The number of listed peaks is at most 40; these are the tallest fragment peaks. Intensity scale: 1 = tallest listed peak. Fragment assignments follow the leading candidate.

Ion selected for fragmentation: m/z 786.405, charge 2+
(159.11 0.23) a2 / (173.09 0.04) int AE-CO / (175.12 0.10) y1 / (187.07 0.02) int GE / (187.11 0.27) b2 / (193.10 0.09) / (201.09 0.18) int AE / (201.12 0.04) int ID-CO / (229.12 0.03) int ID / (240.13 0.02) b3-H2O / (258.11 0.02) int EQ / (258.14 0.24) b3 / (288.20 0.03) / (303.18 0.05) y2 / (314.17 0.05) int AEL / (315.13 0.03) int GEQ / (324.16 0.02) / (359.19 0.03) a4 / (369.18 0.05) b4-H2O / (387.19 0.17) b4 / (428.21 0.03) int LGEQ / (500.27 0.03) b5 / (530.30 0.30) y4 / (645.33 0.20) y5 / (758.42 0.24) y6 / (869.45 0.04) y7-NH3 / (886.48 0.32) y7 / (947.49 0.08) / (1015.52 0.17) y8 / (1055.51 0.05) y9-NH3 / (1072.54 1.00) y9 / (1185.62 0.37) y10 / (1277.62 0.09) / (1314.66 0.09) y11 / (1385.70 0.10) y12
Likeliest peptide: SVAELGEQIDNLQR
Probability: 0.99
Mods: none
Molecular formula: C65H110N20O25
Calculated monoisotopic mass: 1570.7951 Da
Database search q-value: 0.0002
Specificity: one end was not made by the enzyme

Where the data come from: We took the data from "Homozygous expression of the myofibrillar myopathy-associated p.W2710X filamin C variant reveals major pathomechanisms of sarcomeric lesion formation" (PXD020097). This sample is of Mus musculus origin. Recorded for this sample: material: soleus muscle fiber sarcoplasm, laser-microdissected; extract: tryptic digest. Proteolysis: trypsin. Instrument of acquisition: Q Exactive.